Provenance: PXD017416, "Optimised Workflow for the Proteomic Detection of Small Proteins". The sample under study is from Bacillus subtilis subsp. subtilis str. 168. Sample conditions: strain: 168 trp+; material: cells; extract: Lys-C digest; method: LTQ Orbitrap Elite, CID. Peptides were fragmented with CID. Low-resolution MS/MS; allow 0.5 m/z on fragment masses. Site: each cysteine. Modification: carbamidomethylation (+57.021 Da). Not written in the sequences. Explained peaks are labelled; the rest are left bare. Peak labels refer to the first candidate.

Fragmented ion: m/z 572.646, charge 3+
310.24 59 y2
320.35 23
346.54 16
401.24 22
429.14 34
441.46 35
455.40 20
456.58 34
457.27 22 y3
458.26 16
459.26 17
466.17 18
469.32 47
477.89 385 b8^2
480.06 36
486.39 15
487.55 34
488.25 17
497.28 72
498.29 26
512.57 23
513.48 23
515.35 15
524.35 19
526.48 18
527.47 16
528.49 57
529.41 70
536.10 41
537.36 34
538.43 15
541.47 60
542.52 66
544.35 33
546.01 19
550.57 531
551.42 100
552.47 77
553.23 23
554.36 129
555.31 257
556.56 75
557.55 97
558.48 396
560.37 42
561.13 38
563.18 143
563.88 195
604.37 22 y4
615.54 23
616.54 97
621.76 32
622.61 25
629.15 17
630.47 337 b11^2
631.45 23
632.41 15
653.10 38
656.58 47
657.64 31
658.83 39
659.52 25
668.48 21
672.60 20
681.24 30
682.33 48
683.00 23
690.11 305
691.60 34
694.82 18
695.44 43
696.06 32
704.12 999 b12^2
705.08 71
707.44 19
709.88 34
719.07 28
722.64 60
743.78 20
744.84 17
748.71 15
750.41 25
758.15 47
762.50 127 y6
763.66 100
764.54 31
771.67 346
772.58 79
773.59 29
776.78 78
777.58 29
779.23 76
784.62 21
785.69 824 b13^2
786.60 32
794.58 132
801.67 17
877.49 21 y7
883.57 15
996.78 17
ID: [+43.0058]-VLRARLSDASFFYK, 80%
Observed mass: 1714.916 Da